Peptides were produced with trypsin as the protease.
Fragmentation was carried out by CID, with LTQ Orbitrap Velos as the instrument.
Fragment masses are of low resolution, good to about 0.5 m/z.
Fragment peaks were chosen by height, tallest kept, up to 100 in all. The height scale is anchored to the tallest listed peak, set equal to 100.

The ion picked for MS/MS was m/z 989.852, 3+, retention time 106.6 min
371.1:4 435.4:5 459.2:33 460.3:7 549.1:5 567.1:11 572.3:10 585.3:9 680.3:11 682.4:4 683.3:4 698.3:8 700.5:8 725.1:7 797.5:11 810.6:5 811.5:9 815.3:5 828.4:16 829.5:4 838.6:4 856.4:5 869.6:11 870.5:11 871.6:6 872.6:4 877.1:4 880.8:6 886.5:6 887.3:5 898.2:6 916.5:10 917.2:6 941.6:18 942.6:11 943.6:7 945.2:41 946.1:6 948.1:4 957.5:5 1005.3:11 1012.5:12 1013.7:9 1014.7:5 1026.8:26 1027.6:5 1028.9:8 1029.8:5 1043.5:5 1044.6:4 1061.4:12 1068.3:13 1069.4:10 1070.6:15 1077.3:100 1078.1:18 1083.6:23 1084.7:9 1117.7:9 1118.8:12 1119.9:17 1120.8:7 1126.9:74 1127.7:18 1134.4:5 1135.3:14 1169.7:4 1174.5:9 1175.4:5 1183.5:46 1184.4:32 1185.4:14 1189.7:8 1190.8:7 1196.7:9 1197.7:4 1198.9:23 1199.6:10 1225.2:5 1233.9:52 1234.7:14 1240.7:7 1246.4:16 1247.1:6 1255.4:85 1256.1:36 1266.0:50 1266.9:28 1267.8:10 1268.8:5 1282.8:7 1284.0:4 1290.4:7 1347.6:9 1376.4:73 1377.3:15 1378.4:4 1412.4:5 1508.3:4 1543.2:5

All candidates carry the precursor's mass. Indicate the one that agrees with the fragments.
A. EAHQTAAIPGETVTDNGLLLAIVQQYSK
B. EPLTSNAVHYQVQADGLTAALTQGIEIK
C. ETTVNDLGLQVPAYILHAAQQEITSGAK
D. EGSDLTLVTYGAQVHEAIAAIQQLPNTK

EGSDLTLVTYGAQVHEAIAAIQQLPNTK (D).

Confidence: 0.99
Annotation:
y(4): 459.2
y(5): 572.3
y(6): 700.5
y(7): 828.4
y(8): 941.6
y(9): 1012.5
y(10): 1083.6
y(11): 1196.7
y(18)^2: 945.2
y(19)^2: 1026.8
y(20)^2: 1077.3
y(21)^2: 1126.9
y(22)^2: 1183.5
y(23)^2: 1233.9
y(24)^2: 1290.4
y(25)^2: 1347.6
b(8): 815.3
b(17)^2: 886.5
b(21)^2: 1070.6
b(23)^2: 1198.9
b(24)^2: 1255.4
y(6)-18: 682.4
y(20)-18^2: 1068.3
y(21)-18^2: 1117.7
b(4)-18: 371.1
b(6)-18: 585.3
b(7)-18: 698.3
b(8)-18: 797.5
b(24)-18^2: 1246.4
b(9) or y(17)^2: 916.5
b(10)-18 or b(21)-18^2: 1061.4
y(4) iso1: 460.3
y(7) iso1: 829.5
y(8) iso1: 942.6
y(10) iso1: 1084.7
y(11) iso1: 1197.7